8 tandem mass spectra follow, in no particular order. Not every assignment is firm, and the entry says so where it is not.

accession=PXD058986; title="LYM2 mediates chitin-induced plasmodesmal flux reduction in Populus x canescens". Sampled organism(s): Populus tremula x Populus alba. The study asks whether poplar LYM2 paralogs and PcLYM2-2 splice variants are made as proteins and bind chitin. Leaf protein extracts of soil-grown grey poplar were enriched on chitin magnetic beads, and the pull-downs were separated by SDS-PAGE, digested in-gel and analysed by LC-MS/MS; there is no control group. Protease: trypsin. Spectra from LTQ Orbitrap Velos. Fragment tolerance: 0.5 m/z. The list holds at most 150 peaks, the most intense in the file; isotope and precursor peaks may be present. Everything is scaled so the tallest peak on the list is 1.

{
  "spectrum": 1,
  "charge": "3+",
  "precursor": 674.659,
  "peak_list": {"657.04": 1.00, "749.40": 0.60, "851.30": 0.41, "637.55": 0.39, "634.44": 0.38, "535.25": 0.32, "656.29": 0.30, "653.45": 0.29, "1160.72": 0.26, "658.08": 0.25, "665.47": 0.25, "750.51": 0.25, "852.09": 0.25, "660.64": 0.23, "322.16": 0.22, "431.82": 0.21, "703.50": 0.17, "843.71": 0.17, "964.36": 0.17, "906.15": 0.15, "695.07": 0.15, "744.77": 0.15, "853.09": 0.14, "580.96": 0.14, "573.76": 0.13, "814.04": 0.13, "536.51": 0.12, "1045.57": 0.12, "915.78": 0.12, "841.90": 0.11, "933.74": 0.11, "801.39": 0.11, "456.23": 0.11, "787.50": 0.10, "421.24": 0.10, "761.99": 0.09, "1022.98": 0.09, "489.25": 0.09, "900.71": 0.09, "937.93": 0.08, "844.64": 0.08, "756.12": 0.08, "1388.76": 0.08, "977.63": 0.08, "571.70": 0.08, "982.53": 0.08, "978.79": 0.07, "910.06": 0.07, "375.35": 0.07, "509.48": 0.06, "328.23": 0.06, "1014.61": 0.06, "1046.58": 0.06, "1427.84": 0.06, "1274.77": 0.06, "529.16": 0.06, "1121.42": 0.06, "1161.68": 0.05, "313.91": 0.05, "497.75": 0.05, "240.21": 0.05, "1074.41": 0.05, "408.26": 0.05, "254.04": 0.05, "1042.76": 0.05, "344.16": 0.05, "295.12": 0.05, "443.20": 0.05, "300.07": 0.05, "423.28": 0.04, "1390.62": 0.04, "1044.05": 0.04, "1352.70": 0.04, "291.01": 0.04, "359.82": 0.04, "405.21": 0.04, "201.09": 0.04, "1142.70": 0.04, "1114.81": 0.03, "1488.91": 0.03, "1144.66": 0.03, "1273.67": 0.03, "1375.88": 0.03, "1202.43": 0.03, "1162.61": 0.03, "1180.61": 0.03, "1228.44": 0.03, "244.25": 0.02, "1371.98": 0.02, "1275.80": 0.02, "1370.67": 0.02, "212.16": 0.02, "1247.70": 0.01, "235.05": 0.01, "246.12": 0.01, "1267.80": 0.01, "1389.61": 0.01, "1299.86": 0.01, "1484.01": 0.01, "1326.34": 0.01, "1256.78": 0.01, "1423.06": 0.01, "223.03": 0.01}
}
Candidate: IVDQC[+57.0215]SN[+0.9840]GGLDLDVNVFR (prob. 95%)
Order not fixed by the main ion series: I1-D3, C5-S6, N7-L10, F17-R18
Fragment ions:
mz,ion
322.16,y2
421.24,y3
535.25,y4
634.44,y5
749.40,y6
375.35,y6^2
431.82,y7^2
977.63,y8
489.25,y8^2
660.64,y12^2
328.23,b3
456.23,b4
703.50,b6
1045.57,b10
1160.72,b11
580.96,b11^2
1273.67,b12
637.55,b12^2
744.77,b14^2
851.30,b16^2
841.90,b16-H2O^2
695.07,b13^2 or y13-H2O^2
801.39,b15^2 or b7-NH3
750.51,y6 M+1
1046.58,b10 M+1
1161.68,b11 M+1

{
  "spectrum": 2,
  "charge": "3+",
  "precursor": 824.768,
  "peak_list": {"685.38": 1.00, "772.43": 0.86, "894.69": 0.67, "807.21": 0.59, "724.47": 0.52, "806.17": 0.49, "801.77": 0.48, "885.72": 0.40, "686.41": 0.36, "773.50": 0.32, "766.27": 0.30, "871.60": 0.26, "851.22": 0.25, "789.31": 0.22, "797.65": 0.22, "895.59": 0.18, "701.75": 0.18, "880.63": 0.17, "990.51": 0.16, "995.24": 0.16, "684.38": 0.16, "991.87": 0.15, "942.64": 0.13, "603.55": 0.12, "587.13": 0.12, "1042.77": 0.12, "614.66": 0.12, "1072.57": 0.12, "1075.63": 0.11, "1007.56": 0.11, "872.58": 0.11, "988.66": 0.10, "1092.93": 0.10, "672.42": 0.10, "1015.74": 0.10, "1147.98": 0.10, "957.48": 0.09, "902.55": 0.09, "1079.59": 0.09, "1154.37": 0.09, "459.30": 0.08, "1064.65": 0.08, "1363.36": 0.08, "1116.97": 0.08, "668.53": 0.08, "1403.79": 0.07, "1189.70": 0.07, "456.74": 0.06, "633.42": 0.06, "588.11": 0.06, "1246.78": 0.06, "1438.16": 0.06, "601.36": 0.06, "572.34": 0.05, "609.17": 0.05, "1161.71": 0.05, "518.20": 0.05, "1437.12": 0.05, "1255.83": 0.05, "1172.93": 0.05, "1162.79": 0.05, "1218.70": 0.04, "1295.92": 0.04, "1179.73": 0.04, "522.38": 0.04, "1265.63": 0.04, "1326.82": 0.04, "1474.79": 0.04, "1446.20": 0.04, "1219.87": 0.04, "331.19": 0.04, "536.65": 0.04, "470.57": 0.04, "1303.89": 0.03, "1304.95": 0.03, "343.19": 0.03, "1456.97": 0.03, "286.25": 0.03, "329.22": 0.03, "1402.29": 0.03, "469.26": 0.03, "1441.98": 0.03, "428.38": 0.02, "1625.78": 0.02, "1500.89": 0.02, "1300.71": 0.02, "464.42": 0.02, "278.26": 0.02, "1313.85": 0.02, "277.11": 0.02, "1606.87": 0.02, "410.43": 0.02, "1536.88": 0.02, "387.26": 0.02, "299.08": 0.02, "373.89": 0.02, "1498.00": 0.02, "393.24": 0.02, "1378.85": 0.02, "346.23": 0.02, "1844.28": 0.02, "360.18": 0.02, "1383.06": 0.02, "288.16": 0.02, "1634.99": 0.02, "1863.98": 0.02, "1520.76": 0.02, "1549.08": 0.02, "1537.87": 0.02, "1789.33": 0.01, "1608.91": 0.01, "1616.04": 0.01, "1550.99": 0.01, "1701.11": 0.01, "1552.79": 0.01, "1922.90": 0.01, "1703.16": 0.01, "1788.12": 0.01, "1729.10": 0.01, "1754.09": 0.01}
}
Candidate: KVDLFEN[+0.9840]GTIAIVEAVSPELGNR (prob. 90%)
Order not fixed by the main ion series: V2-F5, E6-A11, I12-V13, P18-E19, N22-R23
Fragment ions:
mz,ion
346.23,y3
459.30,y4
685.38,y6
772.43,y7
871.60,y8
942.64,y9
1172.93,y22^2
603.55,b5
1189.70,b11
701.75,b13^2
766.27,b14^2
801.77,b15^2
1701.11,b16
851.22,b16^2
1788.12,b17
894.69,b17^2
1007.56,b19^2
1092.93,b21^2
329.22,y3-NH3
668.53,y6-NH3
988.66,b9-NH3
885.72,b17-H2O^2
686.41,y6 M+1
773.50,y7 M+1
872.58,y8 M+1

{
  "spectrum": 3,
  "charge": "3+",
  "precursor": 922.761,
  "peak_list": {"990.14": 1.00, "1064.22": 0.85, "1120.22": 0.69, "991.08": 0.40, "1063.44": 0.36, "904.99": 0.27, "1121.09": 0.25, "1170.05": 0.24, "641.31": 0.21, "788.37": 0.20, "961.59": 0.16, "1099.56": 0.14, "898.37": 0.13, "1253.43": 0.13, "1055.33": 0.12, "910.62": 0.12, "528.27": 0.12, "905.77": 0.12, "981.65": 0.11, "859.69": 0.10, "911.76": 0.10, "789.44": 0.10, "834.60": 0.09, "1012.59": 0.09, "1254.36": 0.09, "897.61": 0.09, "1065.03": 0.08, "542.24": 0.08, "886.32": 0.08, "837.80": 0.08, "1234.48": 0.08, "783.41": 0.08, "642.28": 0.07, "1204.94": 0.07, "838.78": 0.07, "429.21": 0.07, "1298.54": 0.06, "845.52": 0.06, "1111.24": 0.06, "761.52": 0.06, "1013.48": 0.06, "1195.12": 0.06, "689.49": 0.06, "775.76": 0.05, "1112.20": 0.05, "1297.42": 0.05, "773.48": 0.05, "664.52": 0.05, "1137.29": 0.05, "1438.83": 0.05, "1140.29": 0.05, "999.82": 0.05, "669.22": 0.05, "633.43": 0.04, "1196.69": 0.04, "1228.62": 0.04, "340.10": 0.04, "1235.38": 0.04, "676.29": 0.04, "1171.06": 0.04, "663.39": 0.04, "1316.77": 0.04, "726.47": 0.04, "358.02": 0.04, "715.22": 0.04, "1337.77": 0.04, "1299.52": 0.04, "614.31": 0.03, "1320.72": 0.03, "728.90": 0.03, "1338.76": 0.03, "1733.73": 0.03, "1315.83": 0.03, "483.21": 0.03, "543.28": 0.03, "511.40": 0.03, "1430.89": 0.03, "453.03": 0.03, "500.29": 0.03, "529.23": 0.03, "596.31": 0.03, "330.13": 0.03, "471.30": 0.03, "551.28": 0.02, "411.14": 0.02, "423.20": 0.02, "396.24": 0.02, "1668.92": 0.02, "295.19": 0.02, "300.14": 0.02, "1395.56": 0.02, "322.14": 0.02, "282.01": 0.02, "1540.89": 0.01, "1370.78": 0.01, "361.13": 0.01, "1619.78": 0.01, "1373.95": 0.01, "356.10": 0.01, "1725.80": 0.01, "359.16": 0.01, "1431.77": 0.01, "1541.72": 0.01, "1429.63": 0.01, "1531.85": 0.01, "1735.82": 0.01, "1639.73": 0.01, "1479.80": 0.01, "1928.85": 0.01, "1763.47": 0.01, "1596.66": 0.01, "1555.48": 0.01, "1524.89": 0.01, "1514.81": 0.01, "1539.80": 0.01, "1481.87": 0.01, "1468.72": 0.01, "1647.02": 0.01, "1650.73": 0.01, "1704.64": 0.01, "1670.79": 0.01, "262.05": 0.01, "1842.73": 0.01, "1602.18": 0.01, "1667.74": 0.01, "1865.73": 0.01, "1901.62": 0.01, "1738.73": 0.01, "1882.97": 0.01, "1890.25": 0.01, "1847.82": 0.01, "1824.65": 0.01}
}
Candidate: VAEEVIFGQENVTTGASNDFM[+15.9949]QVSR and a sodium ion in place of a proton (+21.982 Da), position not fixed by the fragments (prob. 90%)
Fragment ions:
mz,ion
783.41,y6
898.37,y7
1012.59,y8
1099.56,y9
614.31,y11^2
1429.63,y13
715.22,y13^2
897.61,y16^2
961.59,y17^2
990.14,y18^2
1063.44,y19^2
1120.22,y20^2
1298.54,y23^2
429.21,b4
528.27,b5
641.31,b6
788.37,b7
845.52,b8
669.22,b12^2
1667.74,b16
834.60,b16^2
1253.43,b23^2
471.30,y4-H2O
761.52,b14-H2O^2
500.29,a5
529.23,b5 M+1
642.28,b6 M+1
789.44,b7 M+1
1013.48,y8 M+1

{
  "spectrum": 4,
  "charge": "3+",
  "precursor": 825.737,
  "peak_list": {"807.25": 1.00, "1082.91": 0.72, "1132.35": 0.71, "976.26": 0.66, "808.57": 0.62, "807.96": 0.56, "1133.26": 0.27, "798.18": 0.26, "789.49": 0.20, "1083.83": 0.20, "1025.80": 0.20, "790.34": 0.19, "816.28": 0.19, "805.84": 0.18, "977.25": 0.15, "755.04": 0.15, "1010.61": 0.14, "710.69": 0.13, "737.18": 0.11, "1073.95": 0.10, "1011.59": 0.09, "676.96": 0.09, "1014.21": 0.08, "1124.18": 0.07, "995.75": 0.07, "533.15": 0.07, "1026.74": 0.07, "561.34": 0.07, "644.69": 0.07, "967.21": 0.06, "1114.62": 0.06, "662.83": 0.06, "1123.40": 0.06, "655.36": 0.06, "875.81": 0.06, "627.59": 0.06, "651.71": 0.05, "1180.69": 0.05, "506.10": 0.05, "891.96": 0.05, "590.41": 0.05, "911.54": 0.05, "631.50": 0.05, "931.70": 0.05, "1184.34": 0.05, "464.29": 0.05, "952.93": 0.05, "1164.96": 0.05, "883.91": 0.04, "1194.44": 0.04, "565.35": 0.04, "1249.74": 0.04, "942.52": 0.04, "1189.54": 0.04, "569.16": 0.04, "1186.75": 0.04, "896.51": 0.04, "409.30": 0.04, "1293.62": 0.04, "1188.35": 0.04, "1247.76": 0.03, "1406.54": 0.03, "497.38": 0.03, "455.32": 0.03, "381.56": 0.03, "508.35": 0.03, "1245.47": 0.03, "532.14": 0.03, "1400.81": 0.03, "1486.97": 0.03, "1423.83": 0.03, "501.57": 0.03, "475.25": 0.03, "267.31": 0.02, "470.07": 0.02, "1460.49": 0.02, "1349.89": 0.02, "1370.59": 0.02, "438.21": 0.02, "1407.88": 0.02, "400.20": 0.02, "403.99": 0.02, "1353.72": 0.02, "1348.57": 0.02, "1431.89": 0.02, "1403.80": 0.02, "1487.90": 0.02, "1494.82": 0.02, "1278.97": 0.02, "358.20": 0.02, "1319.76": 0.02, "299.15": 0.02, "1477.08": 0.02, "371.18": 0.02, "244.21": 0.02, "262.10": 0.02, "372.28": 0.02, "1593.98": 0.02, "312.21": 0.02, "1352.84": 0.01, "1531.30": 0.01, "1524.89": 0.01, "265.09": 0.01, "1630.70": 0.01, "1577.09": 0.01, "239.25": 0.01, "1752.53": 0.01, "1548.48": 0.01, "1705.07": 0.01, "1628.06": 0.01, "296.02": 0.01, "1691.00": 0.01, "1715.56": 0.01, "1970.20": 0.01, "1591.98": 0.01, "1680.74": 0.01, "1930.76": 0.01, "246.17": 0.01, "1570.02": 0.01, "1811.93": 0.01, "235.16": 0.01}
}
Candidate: VLVNVDSFGAVGDGISDDTQAFVK, carrying a sodium ion in place of a proton (+21.982 Da) at an undetermined site (prob. 90%)
Fragment ions:
mz,ion
464.29,y4
808.57,y7
1010.61,y9
976.26,y19^2
1025.80,y20^2
1082.91,y21^2
1132.35,y22^2
896.51,b8
891.96,b18^2
942.52,b19^2
409.30,b4-NH3
508.35,b5-NH3
676.96,y13^2 or b14^2
1073.95,y21-H2O^2 or y21-NH3^2
1011.59,y9 M+1

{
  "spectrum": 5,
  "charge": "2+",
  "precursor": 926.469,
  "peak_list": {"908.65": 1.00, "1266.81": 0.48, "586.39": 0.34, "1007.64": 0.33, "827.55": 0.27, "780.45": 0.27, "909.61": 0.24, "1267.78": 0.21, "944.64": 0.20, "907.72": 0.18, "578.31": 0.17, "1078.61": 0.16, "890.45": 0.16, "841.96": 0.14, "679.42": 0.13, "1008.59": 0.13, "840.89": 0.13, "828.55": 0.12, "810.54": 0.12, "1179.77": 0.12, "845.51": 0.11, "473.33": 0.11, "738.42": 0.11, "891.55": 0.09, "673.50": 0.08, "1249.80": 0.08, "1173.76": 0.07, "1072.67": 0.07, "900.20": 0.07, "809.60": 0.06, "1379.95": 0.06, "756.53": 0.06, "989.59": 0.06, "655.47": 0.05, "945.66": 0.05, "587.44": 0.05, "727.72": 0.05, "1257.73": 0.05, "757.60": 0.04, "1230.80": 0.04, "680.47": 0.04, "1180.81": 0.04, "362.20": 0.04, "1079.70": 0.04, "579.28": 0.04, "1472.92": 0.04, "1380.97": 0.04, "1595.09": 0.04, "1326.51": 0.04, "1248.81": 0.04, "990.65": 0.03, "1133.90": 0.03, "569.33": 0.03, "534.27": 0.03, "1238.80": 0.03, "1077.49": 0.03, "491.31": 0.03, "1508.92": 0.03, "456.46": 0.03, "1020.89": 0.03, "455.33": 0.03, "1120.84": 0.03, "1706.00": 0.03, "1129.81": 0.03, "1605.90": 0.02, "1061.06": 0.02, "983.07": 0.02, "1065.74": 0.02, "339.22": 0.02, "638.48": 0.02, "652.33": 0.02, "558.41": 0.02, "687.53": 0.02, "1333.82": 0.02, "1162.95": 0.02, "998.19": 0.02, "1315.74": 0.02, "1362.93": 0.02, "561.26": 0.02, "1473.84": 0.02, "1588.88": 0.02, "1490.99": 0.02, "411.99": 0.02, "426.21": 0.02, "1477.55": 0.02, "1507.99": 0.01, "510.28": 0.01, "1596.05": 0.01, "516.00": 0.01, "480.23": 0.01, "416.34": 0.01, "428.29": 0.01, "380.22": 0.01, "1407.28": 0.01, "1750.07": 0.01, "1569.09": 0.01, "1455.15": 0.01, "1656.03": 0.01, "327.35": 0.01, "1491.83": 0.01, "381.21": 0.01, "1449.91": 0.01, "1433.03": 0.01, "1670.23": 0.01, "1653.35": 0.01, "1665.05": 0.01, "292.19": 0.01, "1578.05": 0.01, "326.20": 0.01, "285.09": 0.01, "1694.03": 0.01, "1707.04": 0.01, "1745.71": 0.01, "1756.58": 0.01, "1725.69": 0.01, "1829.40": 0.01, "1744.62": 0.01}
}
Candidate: [+57.0215]-LSSQISTAVQTTSENTK (prob. 35%); or [+57.0215]-LSSQLSTAVQTTSENTK (prob. 35%)
Mass alone cannot separate the I and L versions.
Fragment ions (best match):
mz,ion
362.20,y3
491.31,y4
578.31,y5
679.42,y6
780.45,y7
908.65,y8
1007.64,y9
1078.61,y10
1179.77,y11
1266.81,y12
1379.95,y13
473.33,b4
586.39,b5
673.50,b6
845.51,b8
944.64,b9
1072.67,b10
1173.76,b11
1706.00,b16
890.45,y8-H2O
989.59,y9-H2O
1248.81,y12-H2O
1249.80,y12-NH3
455.33,b4-H2O
456.46,b4-NH3
569.33,b5-NH3
655.47,b6-H2O
756.53,b7-H2O
827.55,b8-H2O
1257.73,b12-NH3
1472.92,b14-H2O
558.41,a5
579.28,y5 M+1
587.44,b5 M+1
680.47,y6 M+1
891.55,y8-H2O M+1
909.61,y8 M+1
945.66,b9 M+1
1008.59,y9 M+1
1079.70,y10 M+1
1180.81,y11 M+1
1267.78,y12 M+1
1380.97,y13 M+1
1707.04,b16 M+1

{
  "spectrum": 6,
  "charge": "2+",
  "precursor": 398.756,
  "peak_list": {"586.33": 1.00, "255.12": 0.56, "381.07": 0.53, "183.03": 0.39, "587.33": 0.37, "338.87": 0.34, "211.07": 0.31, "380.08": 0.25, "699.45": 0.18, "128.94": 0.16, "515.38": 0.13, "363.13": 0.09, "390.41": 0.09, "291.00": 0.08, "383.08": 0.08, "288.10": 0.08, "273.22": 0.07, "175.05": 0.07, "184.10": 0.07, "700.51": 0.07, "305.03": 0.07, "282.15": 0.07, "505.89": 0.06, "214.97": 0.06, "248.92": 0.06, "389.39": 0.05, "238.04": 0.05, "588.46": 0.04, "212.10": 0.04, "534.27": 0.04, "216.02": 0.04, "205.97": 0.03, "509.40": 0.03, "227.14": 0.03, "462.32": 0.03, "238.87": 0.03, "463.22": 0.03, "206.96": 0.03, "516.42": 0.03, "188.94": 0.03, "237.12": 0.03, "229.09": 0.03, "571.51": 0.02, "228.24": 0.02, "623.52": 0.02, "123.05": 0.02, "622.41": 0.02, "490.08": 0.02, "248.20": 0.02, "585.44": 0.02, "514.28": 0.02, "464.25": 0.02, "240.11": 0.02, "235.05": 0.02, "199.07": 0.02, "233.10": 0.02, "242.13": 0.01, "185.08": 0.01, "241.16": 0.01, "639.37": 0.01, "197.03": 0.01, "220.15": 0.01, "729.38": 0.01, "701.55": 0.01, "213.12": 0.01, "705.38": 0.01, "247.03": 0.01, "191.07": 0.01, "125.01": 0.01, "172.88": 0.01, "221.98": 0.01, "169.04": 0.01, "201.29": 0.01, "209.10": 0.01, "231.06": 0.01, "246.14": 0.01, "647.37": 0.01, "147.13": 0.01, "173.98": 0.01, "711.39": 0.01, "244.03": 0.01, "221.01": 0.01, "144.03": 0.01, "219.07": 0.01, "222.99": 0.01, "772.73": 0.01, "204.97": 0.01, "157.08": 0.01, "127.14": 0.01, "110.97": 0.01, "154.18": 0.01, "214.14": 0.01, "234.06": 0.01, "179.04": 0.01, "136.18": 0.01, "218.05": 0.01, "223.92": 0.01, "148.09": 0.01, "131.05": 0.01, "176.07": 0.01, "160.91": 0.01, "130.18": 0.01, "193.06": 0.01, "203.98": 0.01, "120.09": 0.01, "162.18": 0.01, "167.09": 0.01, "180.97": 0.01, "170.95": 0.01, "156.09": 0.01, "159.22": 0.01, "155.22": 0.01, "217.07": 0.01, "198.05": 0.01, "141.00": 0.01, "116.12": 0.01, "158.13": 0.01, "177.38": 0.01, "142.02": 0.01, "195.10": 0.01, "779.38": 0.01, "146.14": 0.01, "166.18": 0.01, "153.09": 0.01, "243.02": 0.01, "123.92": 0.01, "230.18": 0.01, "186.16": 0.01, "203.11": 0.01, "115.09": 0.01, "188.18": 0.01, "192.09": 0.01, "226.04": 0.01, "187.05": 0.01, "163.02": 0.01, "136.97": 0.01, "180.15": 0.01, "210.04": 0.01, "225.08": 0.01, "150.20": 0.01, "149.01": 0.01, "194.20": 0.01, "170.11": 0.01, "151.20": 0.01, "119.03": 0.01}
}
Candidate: PLANLIR (prob. 95%)
Specificity: one end was not made by the enzyme; Order not fixed by the main ion series: N4-L5
Fragment ions:
mz,ion
175.05,y1
288.10,y2
515.38,y4
586.33,y5
699.45,y6
211.07,b2
282.15,b3
509.40,b5
622.41,b6
183.03,a2
516.42,y4 M+1
587.33,y5 M+1
700.51,y6 M+1

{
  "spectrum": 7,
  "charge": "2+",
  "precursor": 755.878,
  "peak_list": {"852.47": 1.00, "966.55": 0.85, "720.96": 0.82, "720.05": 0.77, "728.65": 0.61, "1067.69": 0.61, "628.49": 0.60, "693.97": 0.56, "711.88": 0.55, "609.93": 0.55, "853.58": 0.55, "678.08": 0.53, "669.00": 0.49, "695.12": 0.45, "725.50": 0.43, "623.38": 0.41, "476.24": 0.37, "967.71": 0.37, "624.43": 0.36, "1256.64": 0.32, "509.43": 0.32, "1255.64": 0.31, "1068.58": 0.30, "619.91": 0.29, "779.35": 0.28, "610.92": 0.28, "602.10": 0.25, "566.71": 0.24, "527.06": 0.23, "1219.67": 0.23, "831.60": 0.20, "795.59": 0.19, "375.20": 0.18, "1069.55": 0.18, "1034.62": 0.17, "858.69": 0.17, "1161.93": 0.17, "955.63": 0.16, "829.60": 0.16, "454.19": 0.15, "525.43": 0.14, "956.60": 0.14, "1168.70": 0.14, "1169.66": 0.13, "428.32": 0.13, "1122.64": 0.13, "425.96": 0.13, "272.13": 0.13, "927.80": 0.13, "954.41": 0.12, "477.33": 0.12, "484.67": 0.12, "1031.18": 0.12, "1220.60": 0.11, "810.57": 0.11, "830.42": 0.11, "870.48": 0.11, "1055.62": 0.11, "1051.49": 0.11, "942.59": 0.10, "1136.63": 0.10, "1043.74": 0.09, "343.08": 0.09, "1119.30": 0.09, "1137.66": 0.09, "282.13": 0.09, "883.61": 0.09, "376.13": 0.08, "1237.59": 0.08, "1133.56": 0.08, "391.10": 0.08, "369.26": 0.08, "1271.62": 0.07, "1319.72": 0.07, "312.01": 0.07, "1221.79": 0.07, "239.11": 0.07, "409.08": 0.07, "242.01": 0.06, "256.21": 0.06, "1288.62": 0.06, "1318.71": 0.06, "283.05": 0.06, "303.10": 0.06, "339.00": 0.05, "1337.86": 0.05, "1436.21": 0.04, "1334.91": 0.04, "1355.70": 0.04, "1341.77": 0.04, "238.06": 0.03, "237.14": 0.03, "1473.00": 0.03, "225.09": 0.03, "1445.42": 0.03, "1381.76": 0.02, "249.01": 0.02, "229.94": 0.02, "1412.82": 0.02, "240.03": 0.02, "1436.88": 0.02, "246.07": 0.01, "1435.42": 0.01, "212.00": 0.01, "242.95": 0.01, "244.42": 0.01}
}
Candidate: GVVSTTNN[+0.9840]GGFTSIR (prob. 85%)
Order not fixed by the main ion series: G1-V2, S13-R15
Fragment ions:
mz,ion
375.20,y3
476.24,y4
623.38,y5
369.26,y7^2
852.47,y8
966.55,y9
1067.69,y10
1168.70,y11
1255.64,y12
628.49,y12^2
678.08,y13^2
256.21,b3
1136.63,b12
525.43,y10-H2O^2
1237.59,y12-H2O
238.06,b3-H2O
870.48,b10-H2O
1318.71,b14-H2O
1319.72,b14-NH3
477.33,y4 M+1
853.58,y8 M+1
967.71,y9 M+1
1068.58,y10 M+1
1137.66,b12 M+1

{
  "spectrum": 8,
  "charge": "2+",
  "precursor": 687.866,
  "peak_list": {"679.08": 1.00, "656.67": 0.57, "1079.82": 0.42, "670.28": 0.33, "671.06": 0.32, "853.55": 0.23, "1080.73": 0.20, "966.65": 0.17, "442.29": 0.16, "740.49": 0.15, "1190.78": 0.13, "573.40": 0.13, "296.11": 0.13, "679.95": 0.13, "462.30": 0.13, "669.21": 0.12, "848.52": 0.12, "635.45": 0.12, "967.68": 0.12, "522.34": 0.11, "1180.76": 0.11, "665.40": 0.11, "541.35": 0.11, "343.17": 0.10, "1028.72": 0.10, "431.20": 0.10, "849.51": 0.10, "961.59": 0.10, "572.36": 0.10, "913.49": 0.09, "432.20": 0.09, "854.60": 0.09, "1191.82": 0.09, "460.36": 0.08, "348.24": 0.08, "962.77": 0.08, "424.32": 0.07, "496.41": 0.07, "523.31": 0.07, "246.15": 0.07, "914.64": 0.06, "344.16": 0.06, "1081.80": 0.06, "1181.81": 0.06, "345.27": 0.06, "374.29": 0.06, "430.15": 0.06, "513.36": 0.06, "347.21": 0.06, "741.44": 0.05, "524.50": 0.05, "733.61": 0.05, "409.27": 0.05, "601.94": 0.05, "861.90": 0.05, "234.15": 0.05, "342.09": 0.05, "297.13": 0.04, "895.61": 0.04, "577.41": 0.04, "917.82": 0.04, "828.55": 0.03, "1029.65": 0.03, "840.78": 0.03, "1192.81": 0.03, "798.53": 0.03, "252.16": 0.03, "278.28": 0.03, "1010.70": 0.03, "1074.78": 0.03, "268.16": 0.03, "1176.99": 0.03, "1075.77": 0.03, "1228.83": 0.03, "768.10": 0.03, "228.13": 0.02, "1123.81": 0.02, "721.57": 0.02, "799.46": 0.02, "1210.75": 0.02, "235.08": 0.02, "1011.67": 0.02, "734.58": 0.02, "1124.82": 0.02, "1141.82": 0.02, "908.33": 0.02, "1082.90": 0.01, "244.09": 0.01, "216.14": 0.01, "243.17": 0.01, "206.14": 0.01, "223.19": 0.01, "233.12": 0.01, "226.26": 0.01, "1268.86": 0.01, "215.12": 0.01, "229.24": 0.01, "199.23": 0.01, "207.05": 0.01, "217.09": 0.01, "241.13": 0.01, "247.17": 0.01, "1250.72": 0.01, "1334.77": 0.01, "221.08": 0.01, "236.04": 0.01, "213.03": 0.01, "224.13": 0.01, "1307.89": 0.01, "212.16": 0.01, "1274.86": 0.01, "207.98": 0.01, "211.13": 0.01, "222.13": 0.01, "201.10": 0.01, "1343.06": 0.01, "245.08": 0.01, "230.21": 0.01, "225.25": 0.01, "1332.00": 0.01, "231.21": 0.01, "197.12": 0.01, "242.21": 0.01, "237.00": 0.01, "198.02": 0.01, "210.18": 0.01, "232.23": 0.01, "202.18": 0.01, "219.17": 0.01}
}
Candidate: H[+57.0215]TLIIYDDLSK (prob. 60%); or [+57.0215]-HTLIIYDDLSK (prob. 30%)
The peaks do not settle the modification site.
Fragment ions (best match):
mz,ion
234.15,y2
347.21,y3
462.30,y4
577.41,y5
740.49,y6
853.55,y7
966.65,y8
1079.82,y9
1180.76,y10
296.11,b2
409.27,b3
522.34,b4
635.45,b5
798.53,b6
913.49,b7
1028.72,b8
1141.82,b9
1228.83,b10
278.28,b2-H2O
895.61,b7-H2O
1010.70,b8-H2O
1123.81,b9-H2O
1210.75,b10-H2O
268.16,a2
679.08,precursor-H2O^2
741.44,y6 M+1
854.60,y7 M+1
914.64,b7 M+1
967.68,y8 M+1
1011.67,b8-H2O M+1
1029.65,b8 M+1
1080.73,y9 M+1
1181.81,y10 M+1